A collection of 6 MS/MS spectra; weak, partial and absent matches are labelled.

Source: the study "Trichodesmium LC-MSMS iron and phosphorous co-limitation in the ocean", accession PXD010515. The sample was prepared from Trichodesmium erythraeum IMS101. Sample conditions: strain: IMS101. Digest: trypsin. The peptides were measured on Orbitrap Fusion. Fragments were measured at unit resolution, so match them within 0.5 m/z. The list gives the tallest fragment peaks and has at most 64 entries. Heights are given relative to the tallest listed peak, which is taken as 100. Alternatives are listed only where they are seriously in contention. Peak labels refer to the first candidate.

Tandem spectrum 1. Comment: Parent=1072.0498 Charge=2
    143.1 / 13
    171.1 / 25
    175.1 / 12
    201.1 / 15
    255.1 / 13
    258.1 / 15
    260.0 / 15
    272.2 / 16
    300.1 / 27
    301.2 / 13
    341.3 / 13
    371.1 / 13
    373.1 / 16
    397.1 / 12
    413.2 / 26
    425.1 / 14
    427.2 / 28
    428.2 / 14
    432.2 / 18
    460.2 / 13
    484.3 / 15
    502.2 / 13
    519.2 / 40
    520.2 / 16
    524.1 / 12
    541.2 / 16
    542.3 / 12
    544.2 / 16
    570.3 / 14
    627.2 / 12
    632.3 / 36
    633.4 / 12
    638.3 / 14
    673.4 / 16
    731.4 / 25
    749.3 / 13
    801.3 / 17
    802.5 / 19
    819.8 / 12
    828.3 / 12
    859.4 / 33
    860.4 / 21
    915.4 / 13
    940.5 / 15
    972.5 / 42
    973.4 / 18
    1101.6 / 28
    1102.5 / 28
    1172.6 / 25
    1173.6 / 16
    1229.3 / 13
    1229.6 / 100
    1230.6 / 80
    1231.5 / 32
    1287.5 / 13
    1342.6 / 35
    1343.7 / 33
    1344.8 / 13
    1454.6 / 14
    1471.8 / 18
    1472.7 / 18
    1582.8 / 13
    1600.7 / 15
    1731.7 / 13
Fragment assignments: [(143.1, "a2"), (171.1, "b2"), (175.1, "y1"), (255.1, "y2-NH3"), (272.2, "y2 or a3"), (300.1, "b3"), (413.2, "b4"), (432.2, "y3"), (502.2, "y4-NH3"), (519.2, "y4"), (520.2, "y4 M+1"), (544.2, "b5"), (632.3, "y5"), (633.4, "y5 M+1"), (731.4, "y6"), (801.3, "b7"), (859.4, "y7"), (860.4, "y7 M+1"), (972.5, "y8"), (973.4, "y8 M+1"), (1101.6, "y9"), (1172.6, "y10"), (1173.6, "y10 M+1"), (1229.6, "y11"), (1230.6, "y11 M+1"), (1342.6, "y12"), (1343.7, "y12 M+1"), (1471.8, "y13"), (1472.7, "y13 M+1"), (1582.8, "y14-NH3")]
Rank 1: AVELMQELGAEIQVISC[Carbamidomethyl]PR
Assignment confidence: almost certain
Modifications: carbamidomethylation on C17 | Calculated monoisotopic mass: 2142.0813 Da | Precursor mass error: +1.7 ppm

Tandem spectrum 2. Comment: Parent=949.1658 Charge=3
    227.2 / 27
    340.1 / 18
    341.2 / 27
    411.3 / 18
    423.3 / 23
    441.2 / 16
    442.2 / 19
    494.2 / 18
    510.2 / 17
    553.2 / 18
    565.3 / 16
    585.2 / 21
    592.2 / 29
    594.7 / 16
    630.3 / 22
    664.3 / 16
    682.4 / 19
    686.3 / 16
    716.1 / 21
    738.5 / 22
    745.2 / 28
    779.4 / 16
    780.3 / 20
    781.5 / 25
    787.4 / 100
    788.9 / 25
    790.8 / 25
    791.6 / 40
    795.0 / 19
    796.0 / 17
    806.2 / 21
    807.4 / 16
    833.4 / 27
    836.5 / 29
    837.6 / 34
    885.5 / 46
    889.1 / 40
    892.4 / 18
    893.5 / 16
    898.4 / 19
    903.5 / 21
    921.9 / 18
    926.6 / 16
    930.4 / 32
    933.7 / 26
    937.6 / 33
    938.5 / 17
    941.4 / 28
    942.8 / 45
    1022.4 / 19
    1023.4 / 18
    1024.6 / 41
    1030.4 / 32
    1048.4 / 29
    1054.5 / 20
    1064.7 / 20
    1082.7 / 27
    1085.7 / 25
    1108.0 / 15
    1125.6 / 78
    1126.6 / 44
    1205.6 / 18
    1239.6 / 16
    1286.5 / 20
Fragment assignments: [(340.1, "b3 or b6++"), (423.3, "y3"), (565.3, "b5"), (779.4, "b7"), (892.4, "b8"), (937.6, "y8"), (938.5, "y8 M+1"), (1024.6, "y9"), (1048.4, "b20++"), (1125.6, "y10"), (1126.6, "y10 M+1"), (1205.6, "b11")]
Rank 1: IPEKPLTLPTDNSNSITSGEVQTYLK
Assignment confidence: highly likely
Modifications: none | Calculated monoisotopic mass: 2844.4757 Da | Precursor mass error: -0.0 ppm

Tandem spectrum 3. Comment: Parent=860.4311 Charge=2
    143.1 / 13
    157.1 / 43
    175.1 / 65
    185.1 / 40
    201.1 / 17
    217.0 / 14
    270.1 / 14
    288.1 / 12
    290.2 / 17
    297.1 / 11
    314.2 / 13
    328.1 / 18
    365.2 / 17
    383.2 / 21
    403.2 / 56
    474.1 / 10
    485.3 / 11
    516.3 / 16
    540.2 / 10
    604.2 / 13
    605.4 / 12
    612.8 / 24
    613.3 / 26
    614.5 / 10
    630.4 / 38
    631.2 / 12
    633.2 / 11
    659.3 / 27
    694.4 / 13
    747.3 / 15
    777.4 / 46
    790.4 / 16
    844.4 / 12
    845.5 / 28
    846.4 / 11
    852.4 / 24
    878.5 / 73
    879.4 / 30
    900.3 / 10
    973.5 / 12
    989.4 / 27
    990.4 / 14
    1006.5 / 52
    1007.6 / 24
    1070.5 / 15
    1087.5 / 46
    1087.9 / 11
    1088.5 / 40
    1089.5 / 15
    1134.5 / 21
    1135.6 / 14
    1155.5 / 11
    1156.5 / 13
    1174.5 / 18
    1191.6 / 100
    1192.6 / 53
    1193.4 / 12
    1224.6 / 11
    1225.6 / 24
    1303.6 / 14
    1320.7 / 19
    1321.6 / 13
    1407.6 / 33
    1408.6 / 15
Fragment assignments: [(157.1, "y1-H2O"), (175.1, "y1"), (365.2, "b4-H2O"), (383.2, "b4"), (612.8, "y10++"), (633.2, "b6"), (659.3, "y6"), (747.3, "b7"), (845.5, "y7"), (846.4, "y7 M+1"), (973.5, "y8"), (1070.5, "y9-NH3"), (1087.5, "y9"), (1224.6, "y10"), (1303.6, "b12"), (1320.7, "y11-NH3"), (1321.6, "y11-NH3 M+1")]
Rank 1: [Gln->pyro-Glu]-QAISLHNQWGNAIER
Assignment confidence: almost certain
Modifications: cyclisation to pyroglutamate on the N-terminus | Calculated monoisotopic mass: 1718.8489 Da | Precursor mass error: -0.7 ppm

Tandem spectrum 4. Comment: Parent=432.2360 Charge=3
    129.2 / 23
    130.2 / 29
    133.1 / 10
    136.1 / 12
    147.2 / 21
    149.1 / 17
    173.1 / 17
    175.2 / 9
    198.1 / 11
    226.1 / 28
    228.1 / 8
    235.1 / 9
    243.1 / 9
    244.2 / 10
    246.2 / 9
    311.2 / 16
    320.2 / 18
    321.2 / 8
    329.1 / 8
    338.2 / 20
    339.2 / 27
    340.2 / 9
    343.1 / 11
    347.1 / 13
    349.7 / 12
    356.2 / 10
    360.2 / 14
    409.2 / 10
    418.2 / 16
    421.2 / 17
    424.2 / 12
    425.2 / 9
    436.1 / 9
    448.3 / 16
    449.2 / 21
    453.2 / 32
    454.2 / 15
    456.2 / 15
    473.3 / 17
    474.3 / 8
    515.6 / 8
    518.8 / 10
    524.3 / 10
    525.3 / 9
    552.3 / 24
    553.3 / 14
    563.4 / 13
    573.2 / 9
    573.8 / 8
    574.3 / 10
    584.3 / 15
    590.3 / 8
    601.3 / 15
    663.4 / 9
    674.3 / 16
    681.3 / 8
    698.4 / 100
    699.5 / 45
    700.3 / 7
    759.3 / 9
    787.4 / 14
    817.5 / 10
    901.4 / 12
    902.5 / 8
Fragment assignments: [(147.2, "y1"), (228.1, "y2-H2O"), (246.2, "y2"), (329.1, "b3-H2O"), (343.1, "y3-NH3"), (347.1, "b3"), (349.7, "y6++"), (360.2, "y3"), (418.2, "y7++"), (456.2, "y4-NH3"), (473.3, "y4"), (518.8, "y9++"), (601.3, "y5"), (681.3, "y6-NH3"), (698.4, "y6"), (699.5, "y6 M+1")]
Rank 1: MQSIHPQINVK
Assignment confidence: almost certain
Modifications: none | Calculated monoisotopic mass: 1293.6863 Da | Precursor mass error: -0.1 ppm

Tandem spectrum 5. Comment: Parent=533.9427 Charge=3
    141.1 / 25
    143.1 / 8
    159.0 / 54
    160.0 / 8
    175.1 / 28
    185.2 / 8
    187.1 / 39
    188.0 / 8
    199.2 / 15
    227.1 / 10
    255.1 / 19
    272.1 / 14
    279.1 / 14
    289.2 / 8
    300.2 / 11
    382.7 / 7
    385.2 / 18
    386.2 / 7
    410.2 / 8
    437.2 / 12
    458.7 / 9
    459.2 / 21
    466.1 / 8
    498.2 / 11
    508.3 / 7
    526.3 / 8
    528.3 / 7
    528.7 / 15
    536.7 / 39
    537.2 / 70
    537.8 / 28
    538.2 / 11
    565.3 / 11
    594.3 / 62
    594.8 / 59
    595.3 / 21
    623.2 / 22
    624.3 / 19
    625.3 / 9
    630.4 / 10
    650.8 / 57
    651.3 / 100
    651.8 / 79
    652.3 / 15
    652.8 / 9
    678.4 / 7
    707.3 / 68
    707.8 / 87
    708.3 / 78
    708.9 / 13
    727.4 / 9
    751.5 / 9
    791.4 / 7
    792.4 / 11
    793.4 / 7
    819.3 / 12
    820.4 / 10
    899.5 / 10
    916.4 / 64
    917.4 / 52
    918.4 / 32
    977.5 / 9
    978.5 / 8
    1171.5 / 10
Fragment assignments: [(159.0, "imm(W)"), (175.1, "y1"), (187.1, "b2"), (272.1, "a3"), (289.2, "y2-NH3"), (300.2, "b3"), (385.2, "a4"), (410.2, "y6++"), (437.2, "y3"), (459.2, "y7++"), (537.2, "y8++"), (594.3, "y9++"), (623.2, "y4"), (650.8, "y10++"), (707.8, "y11++"), (819.3, "y6"), (916.4, "y7"), (977.5, "b9")]
Rank 1: GELLDRPPVWMMR
Assignment confidence: almost certain
Modifications: none | Calculated monoisotopic mass: 1598.8061 Da | Precursor mass error: +0.1 ppm

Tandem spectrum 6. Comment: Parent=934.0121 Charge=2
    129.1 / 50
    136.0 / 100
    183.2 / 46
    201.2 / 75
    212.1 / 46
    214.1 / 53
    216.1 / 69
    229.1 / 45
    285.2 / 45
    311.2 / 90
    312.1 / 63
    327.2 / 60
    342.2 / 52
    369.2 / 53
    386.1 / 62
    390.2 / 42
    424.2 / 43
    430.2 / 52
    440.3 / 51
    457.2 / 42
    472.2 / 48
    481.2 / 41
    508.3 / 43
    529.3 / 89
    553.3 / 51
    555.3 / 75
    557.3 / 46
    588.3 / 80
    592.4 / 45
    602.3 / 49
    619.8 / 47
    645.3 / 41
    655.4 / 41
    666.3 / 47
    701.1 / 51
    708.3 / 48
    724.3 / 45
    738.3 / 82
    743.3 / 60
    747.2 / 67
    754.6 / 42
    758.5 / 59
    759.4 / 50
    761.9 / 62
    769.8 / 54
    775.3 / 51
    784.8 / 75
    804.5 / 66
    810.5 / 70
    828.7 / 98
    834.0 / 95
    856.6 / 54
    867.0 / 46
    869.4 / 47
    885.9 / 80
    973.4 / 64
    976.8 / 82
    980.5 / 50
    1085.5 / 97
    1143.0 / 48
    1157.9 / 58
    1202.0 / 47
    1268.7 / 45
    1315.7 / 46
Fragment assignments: [(129.1, "y1-H2O"), (183.2, "a2"), (285.2, "y3-H2O"), (424.2, "b4"), (553.3, "b5"), (588.3, "y6"), (758.5, "y8"), (980.5, "b9")]
Rank 1: LPNVESLNLEVAGVEVGK
Assignment confidence: more likely than not
Next best: ISPVRRGLTMAPPANMR (less likely)